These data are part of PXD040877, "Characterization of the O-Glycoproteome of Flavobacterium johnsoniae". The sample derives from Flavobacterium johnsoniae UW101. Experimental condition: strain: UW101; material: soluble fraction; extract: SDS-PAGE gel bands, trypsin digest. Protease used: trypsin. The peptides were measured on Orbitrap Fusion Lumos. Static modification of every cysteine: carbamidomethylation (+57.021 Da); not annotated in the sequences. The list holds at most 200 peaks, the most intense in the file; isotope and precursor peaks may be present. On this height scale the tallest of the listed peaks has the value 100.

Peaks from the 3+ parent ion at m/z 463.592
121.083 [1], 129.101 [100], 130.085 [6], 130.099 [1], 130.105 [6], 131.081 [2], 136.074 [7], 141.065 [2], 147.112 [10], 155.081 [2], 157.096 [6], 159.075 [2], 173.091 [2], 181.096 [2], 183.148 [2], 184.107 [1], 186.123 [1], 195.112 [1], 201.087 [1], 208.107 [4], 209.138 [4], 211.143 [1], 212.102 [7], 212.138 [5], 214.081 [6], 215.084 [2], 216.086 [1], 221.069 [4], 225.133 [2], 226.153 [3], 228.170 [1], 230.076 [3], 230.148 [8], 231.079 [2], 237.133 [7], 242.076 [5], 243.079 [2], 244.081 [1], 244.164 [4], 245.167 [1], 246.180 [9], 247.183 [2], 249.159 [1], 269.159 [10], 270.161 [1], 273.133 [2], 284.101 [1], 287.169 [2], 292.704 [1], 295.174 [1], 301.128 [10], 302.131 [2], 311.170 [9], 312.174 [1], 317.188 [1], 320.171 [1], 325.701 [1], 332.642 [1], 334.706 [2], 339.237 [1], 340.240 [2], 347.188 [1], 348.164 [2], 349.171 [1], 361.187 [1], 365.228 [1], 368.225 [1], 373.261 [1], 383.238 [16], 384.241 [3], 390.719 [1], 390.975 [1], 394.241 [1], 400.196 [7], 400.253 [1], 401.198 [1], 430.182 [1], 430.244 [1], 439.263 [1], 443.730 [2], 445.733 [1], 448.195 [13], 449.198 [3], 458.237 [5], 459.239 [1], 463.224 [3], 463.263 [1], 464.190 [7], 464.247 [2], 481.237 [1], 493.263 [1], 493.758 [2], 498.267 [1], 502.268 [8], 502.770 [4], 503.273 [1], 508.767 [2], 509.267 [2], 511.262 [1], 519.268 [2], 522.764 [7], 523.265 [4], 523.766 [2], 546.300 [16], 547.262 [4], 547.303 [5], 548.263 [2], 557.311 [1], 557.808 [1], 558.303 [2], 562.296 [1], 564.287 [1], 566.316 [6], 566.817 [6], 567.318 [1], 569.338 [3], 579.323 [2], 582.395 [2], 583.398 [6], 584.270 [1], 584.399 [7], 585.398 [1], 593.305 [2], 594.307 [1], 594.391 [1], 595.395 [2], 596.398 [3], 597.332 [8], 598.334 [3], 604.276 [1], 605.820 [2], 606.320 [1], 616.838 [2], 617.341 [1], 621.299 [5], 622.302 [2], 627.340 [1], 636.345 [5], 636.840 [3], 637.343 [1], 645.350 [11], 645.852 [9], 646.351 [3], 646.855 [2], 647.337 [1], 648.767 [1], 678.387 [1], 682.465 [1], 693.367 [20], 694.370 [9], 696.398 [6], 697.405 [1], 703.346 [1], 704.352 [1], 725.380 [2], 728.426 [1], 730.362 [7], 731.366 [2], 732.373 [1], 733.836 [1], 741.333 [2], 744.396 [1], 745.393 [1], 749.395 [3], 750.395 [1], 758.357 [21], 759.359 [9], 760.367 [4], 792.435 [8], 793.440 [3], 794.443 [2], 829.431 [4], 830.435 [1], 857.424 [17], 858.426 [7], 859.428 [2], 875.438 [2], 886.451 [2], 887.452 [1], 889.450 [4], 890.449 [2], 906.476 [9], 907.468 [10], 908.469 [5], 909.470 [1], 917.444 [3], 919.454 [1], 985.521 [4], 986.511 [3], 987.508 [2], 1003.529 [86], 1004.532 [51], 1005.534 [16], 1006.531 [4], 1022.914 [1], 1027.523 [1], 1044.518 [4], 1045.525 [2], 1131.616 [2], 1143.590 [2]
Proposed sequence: VGTKPNVFYHVK (0.99)
Mods: none; Source protein: 4Fe-4S ferredoxin, iron-sulfur binding domain protein (Fjoh_1635, A5FJF2); Location: 1004-1015; Measured neutral mass: 1387.754 Da; Termini: one end was not made by the enzyme; Residues the ladder does not order: none
What each peak is:
129.10,a2
130.09,y1-NH3
130.11,a2 isotope
131.08,internal GT-CO
136.07,immonium Y
141.07,internal GT-H2O
147.11,y1
157.10,b2
159.08,internal GT
184.11,internal PN-CO
209.14,internal HV-CO
212.10,internal PN
226.15,internal KP
228.17,y2-H2O
230.15,a3
237.13,internal HV
246.18,y2
247.18,y2 isotope
269.16,internal GTK-H2O
270.16,internal GTK-H2O isotope
273.13,internal YH-CO
287.17,internal GTK
301.13,internal YH
302.13,internal YH isotope
311.17,internal PNV
312.17,internal PNV isotope
347.19,y5++
361.19,internal NVF
365.23,y3-H2O
368.23,b4-H2O
383.24,y3
384.24,y3 isotope
400.20,internal YHV
401.20,internal YHV isotope
439.26,internal KPNV
448.20,internal FYH
449.20,internal FYH isotope
458.24,internal PNVF
459.24,internal PNVF isotope
493.76,y8-NH3++
502.27,y8++
502.77,y8++ isotope
503.27,y8++ 2nd isotope
546.30,y4
547.26,internal VFYH
547.30,y4 isotope
548.26,internal VFYH isotope
566.32,y9++
566.82,y9++ isotope
567.32,y9++ 2nd isotope
569.34,a6
579.32,b6-H2O
597.33,b6
598.33,b6 isotope
616.84,y10++
617.34,y10++ isotope
621.30,internal PNVFY
622.30,internal PNVFY isotope
636.35,y11-H2O++
645.35,y11++
645.85,y11++ isotope
646.35,y11++ 2nd isotope
646.86,y11++ 3rd isotope
678.39,b7-H2O
693.37,y5
694.37,y5 isotope
696.40,b7
697.41,b7 isotope
758.36,internal PNVFYH
759.36,internal PNVFYH isotope
760.37,internal PNVFYH 2nd isotope
792.44,y6
793.44,y6 isotope
794.44,y6 2nd isotope
889.45,y7-NH3
890.45,y7-NH3 isotope
906.48,y7
986.51,y8-NH3
987.51,y8-NH3 isotope
1003.53,y8
1004.53,y8 isotope
1005.53,y8 2nd isotope
1006.53,y8 3rd isotope
1131.62,y9
1143.59,b10